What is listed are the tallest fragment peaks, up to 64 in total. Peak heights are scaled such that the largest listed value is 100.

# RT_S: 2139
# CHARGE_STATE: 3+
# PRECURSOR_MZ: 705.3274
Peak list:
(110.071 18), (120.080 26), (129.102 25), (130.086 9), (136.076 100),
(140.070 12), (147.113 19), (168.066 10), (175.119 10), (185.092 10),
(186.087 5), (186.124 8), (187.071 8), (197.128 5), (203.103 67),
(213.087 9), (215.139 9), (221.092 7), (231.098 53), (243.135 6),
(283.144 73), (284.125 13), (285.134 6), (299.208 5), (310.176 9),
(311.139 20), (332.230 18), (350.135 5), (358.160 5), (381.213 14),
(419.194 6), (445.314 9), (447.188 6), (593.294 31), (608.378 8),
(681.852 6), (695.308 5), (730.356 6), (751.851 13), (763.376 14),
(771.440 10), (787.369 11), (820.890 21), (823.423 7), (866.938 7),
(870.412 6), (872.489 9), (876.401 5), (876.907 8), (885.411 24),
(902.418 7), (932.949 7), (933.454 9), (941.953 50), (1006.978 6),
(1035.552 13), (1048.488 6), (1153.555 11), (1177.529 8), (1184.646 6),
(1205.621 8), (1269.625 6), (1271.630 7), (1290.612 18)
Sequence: YFYGEGQSM(ox)YTYYLK(cam)K (confidence 0.90)
Modified residues: oxidation on M9 and carbamidomethylation on K15
Molecular formula: C100H136N20O29S
Theoretical neutral mass: 2112.9503 Da
Intensity explained: 40%
Bonds covered: 10 of 15
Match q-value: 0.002
Precursor neutral mass: 2112.960 Da
Stretches of unproven order: Y1-F2, G4-Q7, S8-M9
Identified fragments:
120.080,immonium F
129.102,y1-H2O
130.086,y1-NH3
136.076,immonium Y
147.113,y1
283.144,a2
311.139,b2
332.230,y2
350.135,YGE internal
445.314,y3
608.378,y4
771.440,y5
820.890,y13++
872.489,y6
902.418,y14++
1035.552,y7
1205.621,y9-CH4SO
1269.625,y9

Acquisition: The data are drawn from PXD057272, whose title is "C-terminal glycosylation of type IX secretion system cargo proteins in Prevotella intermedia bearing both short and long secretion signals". The sample was taken from Prevotella intermedia ATCC 25611 = DSM 20706. Sample conditions: strain: ATCC 25611; medium: brain-heart infusion and tryptic soy broth with hemin, vitamin K and cysteine; time: 24 h growth. Proteins were cut into peptides with trypsin. For these measurements the instrument was Orbitrap Fusion Lumos.